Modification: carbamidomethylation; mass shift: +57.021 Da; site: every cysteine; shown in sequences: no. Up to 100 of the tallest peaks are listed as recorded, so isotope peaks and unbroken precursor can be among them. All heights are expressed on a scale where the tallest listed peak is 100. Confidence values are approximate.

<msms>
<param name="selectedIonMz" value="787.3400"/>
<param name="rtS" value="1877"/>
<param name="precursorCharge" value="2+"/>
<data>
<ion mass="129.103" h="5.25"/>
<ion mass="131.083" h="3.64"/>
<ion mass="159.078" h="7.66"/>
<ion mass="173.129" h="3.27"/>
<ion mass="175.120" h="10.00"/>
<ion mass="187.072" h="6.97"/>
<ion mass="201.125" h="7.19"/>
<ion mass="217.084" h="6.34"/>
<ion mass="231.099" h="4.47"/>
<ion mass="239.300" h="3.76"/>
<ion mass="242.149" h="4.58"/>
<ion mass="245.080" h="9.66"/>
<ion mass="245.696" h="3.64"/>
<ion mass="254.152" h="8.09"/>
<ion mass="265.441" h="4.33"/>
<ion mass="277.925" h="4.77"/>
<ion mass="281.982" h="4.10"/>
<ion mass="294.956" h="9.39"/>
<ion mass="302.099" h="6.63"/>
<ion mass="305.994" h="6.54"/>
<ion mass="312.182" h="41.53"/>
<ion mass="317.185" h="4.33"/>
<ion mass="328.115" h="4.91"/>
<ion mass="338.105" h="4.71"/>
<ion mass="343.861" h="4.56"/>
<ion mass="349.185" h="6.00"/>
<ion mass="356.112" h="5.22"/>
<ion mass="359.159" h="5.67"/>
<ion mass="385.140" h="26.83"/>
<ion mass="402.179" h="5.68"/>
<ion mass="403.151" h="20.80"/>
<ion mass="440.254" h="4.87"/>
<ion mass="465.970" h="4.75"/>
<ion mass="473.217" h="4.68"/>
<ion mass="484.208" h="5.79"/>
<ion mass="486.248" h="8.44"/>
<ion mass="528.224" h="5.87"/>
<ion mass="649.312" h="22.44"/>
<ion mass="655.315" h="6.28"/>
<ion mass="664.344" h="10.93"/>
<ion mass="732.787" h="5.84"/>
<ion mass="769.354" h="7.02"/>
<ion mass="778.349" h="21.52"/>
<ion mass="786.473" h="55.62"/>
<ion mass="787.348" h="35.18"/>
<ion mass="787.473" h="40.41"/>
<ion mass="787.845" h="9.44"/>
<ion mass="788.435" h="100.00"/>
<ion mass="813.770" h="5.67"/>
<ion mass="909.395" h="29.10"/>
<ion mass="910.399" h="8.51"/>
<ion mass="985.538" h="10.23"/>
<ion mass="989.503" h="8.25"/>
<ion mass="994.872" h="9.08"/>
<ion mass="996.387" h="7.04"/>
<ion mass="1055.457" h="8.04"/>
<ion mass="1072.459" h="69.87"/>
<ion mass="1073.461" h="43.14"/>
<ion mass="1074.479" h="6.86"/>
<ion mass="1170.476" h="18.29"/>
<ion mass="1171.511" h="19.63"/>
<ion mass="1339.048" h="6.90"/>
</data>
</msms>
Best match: ADDTVYMEYHSSR
Match confidence: 99%
Formula: C66H96N18O25S | Calculated monoisotopic mass: 1572.6515 Da | Error: +8.9 ppm | Organism: Homo sapiens | Order not fixed by the main ion series: A1-D2
Fragment ions: 175.120 y1 +R, 349.185 y3 +SS, 486.248 y4 +H, 649.312 y5 +Y, 778.349 y6 +E, 909.395 y7 +M, 1072.459 y8 +Y, 1171.511 y9 +V, 187.072 b2 +AD, 302.099 b3 +D, 403.151 b4 +T, 528.224 y8-NH3²⁺, 385.140 b4-H2O, 484.208 b5-H2O, 159.078 a2, 173.129 int. TV-CO, 201.125 int. TV, 217.084 int. DT, 910.399 y7 isotope, 1073.461 y8 isotope

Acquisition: Biological source: Homo sapiens. Spectra were acquired by HCD fragmentation.